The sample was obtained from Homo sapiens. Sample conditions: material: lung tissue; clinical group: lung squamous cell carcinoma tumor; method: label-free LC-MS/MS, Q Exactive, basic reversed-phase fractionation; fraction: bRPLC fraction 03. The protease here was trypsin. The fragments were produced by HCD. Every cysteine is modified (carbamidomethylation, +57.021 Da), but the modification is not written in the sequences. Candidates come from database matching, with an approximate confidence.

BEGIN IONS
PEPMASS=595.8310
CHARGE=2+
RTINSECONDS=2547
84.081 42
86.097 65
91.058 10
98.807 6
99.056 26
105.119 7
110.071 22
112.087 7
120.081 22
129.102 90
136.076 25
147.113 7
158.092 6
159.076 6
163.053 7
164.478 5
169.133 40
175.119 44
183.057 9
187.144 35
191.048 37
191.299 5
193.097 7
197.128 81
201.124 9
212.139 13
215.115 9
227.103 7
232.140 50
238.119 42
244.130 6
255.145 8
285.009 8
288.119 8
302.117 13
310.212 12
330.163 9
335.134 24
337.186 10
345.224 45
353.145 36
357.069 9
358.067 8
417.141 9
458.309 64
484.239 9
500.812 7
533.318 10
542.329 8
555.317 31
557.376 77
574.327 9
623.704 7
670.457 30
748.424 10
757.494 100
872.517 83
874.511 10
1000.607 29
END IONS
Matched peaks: {"175.119": "y1 +R", "232.140": "y2 +G", "345.224": "y3 +L", "458.309": "y4 +L", "557.376": "y5 +V", "670.457": "y6 +L", "757.494": "y7 +S", "872.517": "y8 +D", "1000.607": "y9 +K", "500.812": "y9++", "191.048": "b1 +[+43.0058]-M[+15.9949]", "158.092": "y1-NH3", "215.115": "y2-NH3", "255.145": "b2-CH4SO", "302.117": "b2-NH3", "417.141": "b3-NH3", "163.053": "a1", "201.124": "int. SL", "244.130": "int. KD", "84.081": "immonium K-NH3", "86.097": "immonium L/I", "112.087": "immonium R-NH3"}
Possible peptides: {"[+43.0058]-M[+15.9949]KDSLVLLGR": "99%"}
Mods: carbamylation on the N-terminus and oxidation on M1; Theoretical neutral mass: 1189.6489 Da; Source protein: Probable cytosolic iron-sulfur protein assembly protein CIAO1 (CIAO1, O76071); Position in protein: 1-10; Protein's organism: Homo sapiens; Neutral mass: 1189.647 Da